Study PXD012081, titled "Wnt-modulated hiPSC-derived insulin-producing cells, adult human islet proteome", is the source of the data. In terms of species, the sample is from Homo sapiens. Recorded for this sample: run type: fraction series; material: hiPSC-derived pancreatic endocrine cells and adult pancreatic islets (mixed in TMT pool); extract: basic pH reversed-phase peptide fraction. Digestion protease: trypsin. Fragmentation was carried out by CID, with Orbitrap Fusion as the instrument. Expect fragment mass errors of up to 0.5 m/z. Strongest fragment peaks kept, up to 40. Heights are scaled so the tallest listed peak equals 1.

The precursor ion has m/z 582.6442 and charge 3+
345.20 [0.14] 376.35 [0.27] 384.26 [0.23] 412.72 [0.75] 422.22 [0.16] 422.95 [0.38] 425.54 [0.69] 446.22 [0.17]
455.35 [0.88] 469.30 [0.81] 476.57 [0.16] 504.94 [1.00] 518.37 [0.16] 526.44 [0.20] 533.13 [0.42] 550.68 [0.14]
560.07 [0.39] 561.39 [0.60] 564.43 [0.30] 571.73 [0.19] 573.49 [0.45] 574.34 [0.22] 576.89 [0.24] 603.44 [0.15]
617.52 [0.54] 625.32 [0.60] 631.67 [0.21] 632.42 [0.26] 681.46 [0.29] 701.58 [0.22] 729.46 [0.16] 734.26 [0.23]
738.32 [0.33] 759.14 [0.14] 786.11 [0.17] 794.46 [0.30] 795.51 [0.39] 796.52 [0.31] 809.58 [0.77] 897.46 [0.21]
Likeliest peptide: (+229.16)-N(+0.98)LHGDGIALWYTR, 0.98
Mods: a TMT 6/10/11-plex tag on the N-terminus and deamidation on N1; Theoretical neutral mass: 1744.9100 Da; Matched intensity: 40%; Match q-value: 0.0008; Protein: Vesicular integral-membrane protein VIP36 (LMAN2, Q12907); Position in protein: 127-139; Organism: Homo sapiens; Neutral mass: 1744.911 Da; Order not shown by the fragments: L2-D5, W10-R13
Interpreted peaks:
345.20 [0.14] [b1] 376.35 [0.27] [unknown] 384.26 [0.23] [b5^2+] 412.72 [0.75] [b6^2+] 422.22 [0.16] [y3-NH3] 422.95 [0.38] [unknown] 425.54 [0.69] [unknown] 446.22 [0.17] [unknown]
455.35 [0.88] [unknown] 469.30 [0.81] [b7^2+] 476.57 [0.16] [unknown] 504.94 [1.00] [b8^2+] 518.37 [0.16] [unknown] 526.44 [0.20] [unknown] 533.13 [0.42] [unknown] 550.68 [0.14] [unknown]
560.07 [0.39] [unknown] 561.39 [0.60] [b9^2+] 564.43 [0.30] [unknown] 571.73 [0.19] [unknown] 573.49 [0.45] [unknown] 574.34 [0.22] [unknown] 576.89 [0.24] [unknown] 603.44 [0.15] [unknown]
617.52 [0.54] [unknown] 625.32 [0.60] [y4] 631.67 [0.21] [unknown] 632.42 [0.26] [unknown] 681.46 [0.29] [unknown] 701.58 [0.22] [y12^2+] 729.46 [0.16] [unknown] 734.26 [0.23] [unknown]
738.32 [0.33] [y5] 759.14 [0.14] [unknown] 786.11 [0.17] [unknown] 794.46 [0.30] [unknown] 795.51 [0.39] [unknown] 796.52 [0.31] [unknown] 809.58 [0.77] [y6] 897.46 [0.21] [unknown]